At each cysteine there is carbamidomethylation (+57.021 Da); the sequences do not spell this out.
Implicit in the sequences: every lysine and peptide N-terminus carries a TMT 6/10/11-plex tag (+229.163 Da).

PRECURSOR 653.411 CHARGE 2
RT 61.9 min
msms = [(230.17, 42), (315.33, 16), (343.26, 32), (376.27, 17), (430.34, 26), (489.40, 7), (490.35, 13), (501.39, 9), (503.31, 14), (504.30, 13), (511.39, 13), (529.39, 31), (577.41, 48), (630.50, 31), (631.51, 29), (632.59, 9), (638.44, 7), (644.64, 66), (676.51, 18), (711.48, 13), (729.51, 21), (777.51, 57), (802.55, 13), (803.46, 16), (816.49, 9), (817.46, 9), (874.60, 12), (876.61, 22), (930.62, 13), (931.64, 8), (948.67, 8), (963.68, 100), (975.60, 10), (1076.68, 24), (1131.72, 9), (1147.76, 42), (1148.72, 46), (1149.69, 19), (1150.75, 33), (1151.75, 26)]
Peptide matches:
* ISVTVSNK [near certain]
Monoisotopic mass: 1304.8069 Da
Explained intensity: 59%
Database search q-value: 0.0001
Protein: Uncharacterized protein C19orf47 (C19orf47, Q8N9M1)
Position in protein: 167-174
Observed mass: 1304.807 Da
Peak assignments: [(376.27, "y1"), (490.35, "y2"), (577.41, "y3"), (676.51, "y4"), (777.51, "y5"), (876.61, "y6"), (963.68, "y7"), (343.26, "b1"), (430.34, "b2"), (529.39, "b3"), (630.50, "b4"), (729.51, "b5"), (816.49, "b6"), (930.62, "b7"), (511.39, "b3-H2O"), (711.48, "b5-H2O"), (315.33, "a1"), (501.39, "a3"), (644.64, "precursor-H2O++"), (931.64, "b7 iso1")]

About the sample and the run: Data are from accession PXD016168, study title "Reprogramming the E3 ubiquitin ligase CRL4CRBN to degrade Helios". Source organism: Homo sapiens. Conditions of this sample: run type: fraction series; strain: Jurkat; material: cells; health: T-cell acute lymphoblastic leukemia cell line; time: 4 hours; tmt channels: vehicle (DMSO) x3, ALV1 1 µM, ALV2 1 µM; fraction: 12. Digestion protease: trypsin. Measured on Orbitrap Fusion Lumos (CID). Fragment tolerance: 0.5 m/z.